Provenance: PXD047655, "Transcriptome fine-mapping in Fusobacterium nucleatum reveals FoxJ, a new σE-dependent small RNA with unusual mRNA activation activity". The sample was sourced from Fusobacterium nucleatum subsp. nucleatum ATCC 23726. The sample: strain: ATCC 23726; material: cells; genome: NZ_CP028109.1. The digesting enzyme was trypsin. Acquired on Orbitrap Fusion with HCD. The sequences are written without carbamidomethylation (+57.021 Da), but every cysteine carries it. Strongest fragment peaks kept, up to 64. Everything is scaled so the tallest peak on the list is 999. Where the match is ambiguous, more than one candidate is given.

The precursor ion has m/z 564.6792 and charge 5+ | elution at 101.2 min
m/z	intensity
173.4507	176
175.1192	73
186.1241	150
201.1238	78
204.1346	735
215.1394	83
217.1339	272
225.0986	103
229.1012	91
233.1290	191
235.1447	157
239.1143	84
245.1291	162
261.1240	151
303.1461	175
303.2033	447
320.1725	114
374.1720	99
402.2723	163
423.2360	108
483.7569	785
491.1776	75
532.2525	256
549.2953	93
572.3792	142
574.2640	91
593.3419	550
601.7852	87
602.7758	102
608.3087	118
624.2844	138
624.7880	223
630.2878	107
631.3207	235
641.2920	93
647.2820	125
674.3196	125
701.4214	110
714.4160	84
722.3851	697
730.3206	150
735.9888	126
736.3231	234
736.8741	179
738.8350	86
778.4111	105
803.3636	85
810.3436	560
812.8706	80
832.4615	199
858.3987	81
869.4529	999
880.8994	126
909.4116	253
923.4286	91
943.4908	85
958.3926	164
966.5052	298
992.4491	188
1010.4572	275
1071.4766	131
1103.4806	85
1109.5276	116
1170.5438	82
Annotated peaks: 204.1346 is y(2), 303.2033 is y(3), 532.2525 is internal YRPD, 909.4116 is b(7), 631.3207 is b(5), 832.4615 is y(8), 736.8741 is y(13)²⁺, 402.2723 is y(4), 245.1291 is b(2)-H2O, 235.1447 is a(2), 186.1241 is y(2)-H2O, 572.3792 is y(6), 674.3196 is b(11)²⁺, 1109.5276 is b(9), 701.4214 is y(7), 641.2920 is internal PMFHQ, 549.2953 is y(10)²⁺, 943.4908 is y(9)-NH3, 491.1776 is internal PDYD
Rank 1: VYRPDYDISHTPMFHQMEGLVVGK - 90%
Modified residues: none | Monoisotopic mass: 2818.3571 Da | Error: +0.9 ppm | Share of listed intensity explained: 30% | Cleavages seen: 11 of 23 | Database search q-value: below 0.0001 | Stretches of unproven order: V1-D5, Y6-D7, I8-S9, H10-T11, P12-F14, H15-Q16, G19-L20, G23-K24